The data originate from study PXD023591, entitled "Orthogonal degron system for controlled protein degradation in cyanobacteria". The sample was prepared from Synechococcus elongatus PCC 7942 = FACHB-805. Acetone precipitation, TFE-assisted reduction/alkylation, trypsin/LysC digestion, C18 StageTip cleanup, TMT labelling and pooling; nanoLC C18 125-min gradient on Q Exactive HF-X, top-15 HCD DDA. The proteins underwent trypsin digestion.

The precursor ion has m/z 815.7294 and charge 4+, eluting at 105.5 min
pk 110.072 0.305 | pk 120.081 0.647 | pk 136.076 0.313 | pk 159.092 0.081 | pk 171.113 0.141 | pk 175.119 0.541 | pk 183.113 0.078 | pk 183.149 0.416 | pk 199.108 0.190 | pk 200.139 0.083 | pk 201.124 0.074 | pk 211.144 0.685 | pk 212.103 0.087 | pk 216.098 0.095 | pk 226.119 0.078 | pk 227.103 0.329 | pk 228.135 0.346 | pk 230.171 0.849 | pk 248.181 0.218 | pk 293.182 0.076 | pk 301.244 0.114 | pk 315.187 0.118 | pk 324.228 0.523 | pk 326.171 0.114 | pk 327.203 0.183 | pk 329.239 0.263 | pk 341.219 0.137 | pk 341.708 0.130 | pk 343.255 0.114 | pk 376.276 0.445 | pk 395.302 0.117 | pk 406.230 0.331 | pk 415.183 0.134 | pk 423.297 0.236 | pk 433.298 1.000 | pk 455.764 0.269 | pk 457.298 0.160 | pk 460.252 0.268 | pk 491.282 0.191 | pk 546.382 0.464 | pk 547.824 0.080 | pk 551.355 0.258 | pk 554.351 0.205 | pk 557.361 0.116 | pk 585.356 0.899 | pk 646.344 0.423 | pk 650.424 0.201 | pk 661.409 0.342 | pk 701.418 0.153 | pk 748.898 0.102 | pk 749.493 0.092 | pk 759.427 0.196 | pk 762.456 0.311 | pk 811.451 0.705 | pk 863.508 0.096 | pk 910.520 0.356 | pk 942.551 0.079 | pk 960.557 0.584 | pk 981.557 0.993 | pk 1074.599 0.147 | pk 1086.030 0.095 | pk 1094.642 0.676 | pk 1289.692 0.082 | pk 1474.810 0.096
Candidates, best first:
* [TMT6plex]-LNQPEVAIPLLVQVVQSQNPTTDLGK[TMT6plex]: very likely
Modifications: a TMT 6/10/11-plex tag on the N-terminus and a TMT 6/10/11-plex tag on K26 | Elemental formula: C140[13C]8H249N35[15N]2O44 | Bond coverage: 16 of 25 | Observed mass: 3258.888 Da | Order not fixed by the main ion series: P4-E5, P9-Q16, S17-Q18
Fragment annotation:
171.113,VA internal
183.149,IP-CO internal
199.108,PT internal
200.139,VQ-CO internal
211.144,IP internal
212.103,NP internal
216.098,QS internal
226.119,QP internal
227.103,PE internal
228.135,VQ internal
230.171,whole tag
324.228,IPL internal
326.171,PEV internal
327.203,VQV internal
341.219,LVQ internal
343.255,b1
376.276,y1
415.183,PTTD internal
423.297,PLLV internal
433.298,y2
457.298,b2
546.382,y3
551.355,PLLVQ internal
557.361,a3
585.356,b3
650.424,PLLVQV internal
661.409,y4
762.456,y5
811.451,b5
863.508,y6
910.520,b6
942.551,y7-H2O
960.557,y7
981.557,b7
1074.599,y8
1094.642,b8
1289.692,y10